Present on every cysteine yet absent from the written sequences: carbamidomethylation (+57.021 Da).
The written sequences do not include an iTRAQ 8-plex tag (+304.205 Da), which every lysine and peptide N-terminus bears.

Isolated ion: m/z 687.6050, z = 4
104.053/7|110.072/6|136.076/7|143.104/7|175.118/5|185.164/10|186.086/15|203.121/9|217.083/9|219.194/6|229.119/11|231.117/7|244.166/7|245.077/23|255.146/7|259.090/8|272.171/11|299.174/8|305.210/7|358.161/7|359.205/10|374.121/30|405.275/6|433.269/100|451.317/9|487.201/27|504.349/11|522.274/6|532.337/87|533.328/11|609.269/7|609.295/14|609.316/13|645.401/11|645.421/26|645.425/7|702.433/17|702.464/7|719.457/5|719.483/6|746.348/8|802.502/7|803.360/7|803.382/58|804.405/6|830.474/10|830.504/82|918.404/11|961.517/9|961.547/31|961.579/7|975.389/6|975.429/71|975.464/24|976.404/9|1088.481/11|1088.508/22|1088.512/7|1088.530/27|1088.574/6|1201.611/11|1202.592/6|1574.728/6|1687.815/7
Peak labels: 175.118 is y1, 272.171 is y2, 359.205 is y3, 522.274 is y4, 609.295 is y5, 746.348 is y6, 803.382 is y7, 918.404 is y8, 975.429 is y9, 1088.512 is y10, 1201.611 is y11, 1574.728 is y14, 1687.815 is y15, 433.269 is b1, 532.337 is b2, 645.425 is b3, 702.433 is b4, 830.504 is b5, 961.547 is b6, 255.146 is y2-NH3, 405.275 is a1, 504.349 is a2, 186.086 is internal GQ, 203.121 is internal MV-CO, 217.083 is internal DE-CO, 229.119 is internal ID, 231.117 is internal MV, 245.077 is internal DE, 259.090 is internal EE, 299.174 is internal LGQ, 358.161 is internal IDE, 374.121 is internal DEE, 487.201 is internal IDEE, 104.053 is Imm-M, 110.072 is Imm-H, 136.076 is Imm-Y
Interpretation: QVLGQMVIDEELLGDGHSYSPR (confidence 99%)
PTMs: only the fixed ones; Chemical formula: C112[13C]7H191N32[15N]O39S; Matched intensity: 72%; Bond coverage: 19 of 21; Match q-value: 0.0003; Neutral mass: 2746.391 Da; Order not fixed by the main ion series: D9-E11

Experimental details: Origin (species): Felis catus. Experimental condition: time: 7 days post-infection. The proteins were cleaved with trypsin. These spectra were measured on TripleTOF 5600.